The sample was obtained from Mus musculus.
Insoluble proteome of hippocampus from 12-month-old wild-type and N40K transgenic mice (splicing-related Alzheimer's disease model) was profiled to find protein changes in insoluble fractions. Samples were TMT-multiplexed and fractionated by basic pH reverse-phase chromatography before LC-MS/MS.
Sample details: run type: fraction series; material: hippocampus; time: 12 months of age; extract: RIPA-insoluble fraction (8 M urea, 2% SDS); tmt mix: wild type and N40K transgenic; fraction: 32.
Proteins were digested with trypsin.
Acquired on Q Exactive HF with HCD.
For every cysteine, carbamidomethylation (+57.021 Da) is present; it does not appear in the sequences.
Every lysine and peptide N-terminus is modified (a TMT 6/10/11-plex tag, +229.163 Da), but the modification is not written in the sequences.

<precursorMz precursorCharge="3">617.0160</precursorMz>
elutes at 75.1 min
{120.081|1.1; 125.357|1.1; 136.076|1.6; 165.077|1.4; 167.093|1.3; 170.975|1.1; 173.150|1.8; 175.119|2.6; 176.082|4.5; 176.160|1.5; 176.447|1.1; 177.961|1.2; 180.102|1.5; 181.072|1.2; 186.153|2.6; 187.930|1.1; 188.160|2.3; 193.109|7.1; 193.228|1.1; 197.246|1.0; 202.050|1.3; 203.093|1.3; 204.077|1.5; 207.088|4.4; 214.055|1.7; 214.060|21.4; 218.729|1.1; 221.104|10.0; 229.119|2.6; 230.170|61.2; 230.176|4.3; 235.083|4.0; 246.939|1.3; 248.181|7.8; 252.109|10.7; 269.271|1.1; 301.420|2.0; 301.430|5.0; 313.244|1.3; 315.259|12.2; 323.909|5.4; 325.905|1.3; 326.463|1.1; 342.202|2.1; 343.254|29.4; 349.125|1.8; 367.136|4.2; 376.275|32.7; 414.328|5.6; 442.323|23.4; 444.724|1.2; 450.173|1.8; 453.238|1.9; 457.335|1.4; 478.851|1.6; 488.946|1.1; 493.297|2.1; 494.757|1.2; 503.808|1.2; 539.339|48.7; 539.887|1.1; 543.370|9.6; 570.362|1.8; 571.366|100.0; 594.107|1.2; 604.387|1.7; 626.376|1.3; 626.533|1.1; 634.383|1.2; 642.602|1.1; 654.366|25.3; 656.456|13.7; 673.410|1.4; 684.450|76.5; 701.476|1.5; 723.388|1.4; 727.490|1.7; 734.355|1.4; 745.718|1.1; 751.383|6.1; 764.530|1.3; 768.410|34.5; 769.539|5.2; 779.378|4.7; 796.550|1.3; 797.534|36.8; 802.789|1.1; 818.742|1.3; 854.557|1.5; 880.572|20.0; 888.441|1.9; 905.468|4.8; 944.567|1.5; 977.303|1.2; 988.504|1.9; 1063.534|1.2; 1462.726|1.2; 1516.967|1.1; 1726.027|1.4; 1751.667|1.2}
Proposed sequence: LVELLM(+15.99)HNDYK (0.99)
Molecular formula: C78[13C]8H139N17[15N]2O23S | Precursor error: +2.2 ppm | Observed mass: 1848.026 Da | Stretches of unproven order: none
Labelled peaks: 136.08: Y immonium | 229.12: internal VE | 230.17: tag ion | 252.11: internal HN | 315.26: a1 | 342.20: internal VEL | 343.25: b1 | 367.14: internal HND | 376.28: y1 | 414.33: a2 | 442.32: b2 | 444.72: y5-NH3++ | 453.24: y5++ | 539.34: y2 | 543.37: a3 | 571.37: b3 | 654.37: y3 | 656.46: a4 | 684.45: b4 | 751.38: y4-NH3 | 768.41: y4 | 769.54: a5 | 797.53: b5 | 880.57: b6-CH4SO | 888.44: y5-NH3 | 905.47: y5 | 944.57: b6 | 988.50: y6-CH4SO